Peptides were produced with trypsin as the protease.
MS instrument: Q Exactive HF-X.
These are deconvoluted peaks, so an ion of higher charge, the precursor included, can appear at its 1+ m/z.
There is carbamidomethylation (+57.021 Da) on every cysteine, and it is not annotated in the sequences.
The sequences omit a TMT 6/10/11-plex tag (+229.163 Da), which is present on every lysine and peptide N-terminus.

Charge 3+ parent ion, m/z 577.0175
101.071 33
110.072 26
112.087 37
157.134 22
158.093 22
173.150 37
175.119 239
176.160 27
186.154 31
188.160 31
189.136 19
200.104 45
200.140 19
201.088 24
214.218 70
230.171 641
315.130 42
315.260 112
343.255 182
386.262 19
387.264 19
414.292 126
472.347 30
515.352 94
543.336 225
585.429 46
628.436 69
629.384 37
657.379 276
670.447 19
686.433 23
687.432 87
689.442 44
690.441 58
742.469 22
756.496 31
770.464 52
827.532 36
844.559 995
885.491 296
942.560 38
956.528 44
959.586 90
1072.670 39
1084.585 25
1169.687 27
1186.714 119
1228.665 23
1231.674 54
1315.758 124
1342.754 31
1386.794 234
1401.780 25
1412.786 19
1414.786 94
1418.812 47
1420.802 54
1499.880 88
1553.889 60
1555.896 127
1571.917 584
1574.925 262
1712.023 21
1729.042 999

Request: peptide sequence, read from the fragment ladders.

The uncharged mass of the precursor at m/z 577.0175 (3+) is 1728.031 Da.

The y series goes from the C-terminus, and its starting value is water plus a proton (19.018):
y1 175.119: +156.101 = R
y ion 844.559: +669.440 = residues left unassigned
y ion 959.586: +115.027 = D
y ion 1072.670: +113.084 = L/I
y ion 1186.714: +114.044 = N
y ion 1315.758: +129.044 = E
y ion 1386.794: +71.036 = A
Interval from the last y ion to the full peptide (MH+): 342.24 = L/I with the terminal +229.16

With a proton (1.007) as the starting point, the b ladder from the N-terminus reads:
b1 343.255: +342.248 = L/I with the terminal +229.16
b2 414.292: +71.037 = A
b3 543.336: +129.044 = E
b4 657.379: +114.043 = N
b5 770.464: +113.085 = L/I
b6 885.491: +115.027 = D
b7 956.528: +71.037 = A
b8 1084.585: +128.057 = Q
The whole peptide (MH+ - H2O) lies 626.44 above the last b ion, matching residues left unassigned

Given the precursor mass, the b ion at 1084.585 and the y ion at 175.119 break bonds that are 470.34 apart: possibly K(+229.16) + L/I (order not shown)

Together the steps give LAENLDAQ(470.34 Da)R, with each open stretch written as its mass. Mass does not tell L from I, so L stands for either.

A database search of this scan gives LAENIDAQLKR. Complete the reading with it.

LK[TMT6plex] weighs 470.342, for the gap of 470.34.
The peptide's calculated mass is 1728.030 Da.

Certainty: 0.99
Peaks accounted for:
1729.042: precursor
844.559: y5
230.171: whole tag
885.491: b6
657.379: b4
175.119: y1
1386.794: y10
543.336: b3
343.255: b1
414.292: b2
1315.758: y9
1186.714: y8
315.260: a1
515.352: y2-NH3
959.586: y6
628.436: y3-NH3
770.464: b5
200.104: internal-AQ
956.528: b7
315.130: internal-AEN
1072.670: y7
942.560: y6-NH3
629.384: a4
112.087: imm R-NH3
827.532: y5-NH3
101.071: imm Q
756.496: y4-NH3
1169.687: y8-NH3
1084.585: b8
201.088: internal-AE
158.093: y1-NH3
742.469: a5
670.447: internal-AQLK
387.264: y4++